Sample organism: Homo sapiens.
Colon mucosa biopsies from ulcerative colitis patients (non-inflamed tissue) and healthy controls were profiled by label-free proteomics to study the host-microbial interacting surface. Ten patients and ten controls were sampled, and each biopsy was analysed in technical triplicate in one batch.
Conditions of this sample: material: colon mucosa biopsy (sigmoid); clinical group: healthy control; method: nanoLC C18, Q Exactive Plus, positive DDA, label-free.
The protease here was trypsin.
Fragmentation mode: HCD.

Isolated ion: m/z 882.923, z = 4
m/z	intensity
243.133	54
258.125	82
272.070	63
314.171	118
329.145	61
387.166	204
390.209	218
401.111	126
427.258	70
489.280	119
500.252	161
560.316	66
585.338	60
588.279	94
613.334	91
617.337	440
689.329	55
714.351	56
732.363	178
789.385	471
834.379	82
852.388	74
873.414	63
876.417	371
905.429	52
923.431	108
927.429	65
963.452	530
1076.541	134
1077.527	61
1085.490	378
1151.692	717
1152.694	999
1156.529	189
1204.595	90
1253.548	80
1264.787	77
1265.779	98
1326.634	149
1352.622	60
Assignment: MTGGLQTYASDQVQNNGLIDAFGALSSGN[+0.9840]GAVSQR
Assignment confidence: good, 90%
Competing matches: none
Modifications: deamidation on N29
Formula: C147H234N44O55S
Share of listed intensity explained: 46%
Bonds covered: 16 of 34
From protein: Calcium-activated chloride channel regulator 1 (CLCA1, A8K7I4)
Precursor neutral mass: 3527.663 Da
Order taken from the database: M1-Q6, S10-Q12, Q14-F22, G23-A24, S33-R35
What each peak is: [(390.209, "y3"), (489.280, "y4"), (560.316, "y5"), (588.279, "b6"), (617.337, "y6"), (689.329, "b7"), (714.351, "y7-H2O"), (732.363, "y7"), (789.385, "y8"), (834.379, "b8-H2O"), (852.388, "b8"), (876.417, "y9"), (905.429, "b9-H2O"), (923.431, "b9"), (963.452, "y10"), (1076.541, "y11"), (1204.595, "y13"), (1253.548, "b12"), (1352.622, "b13")]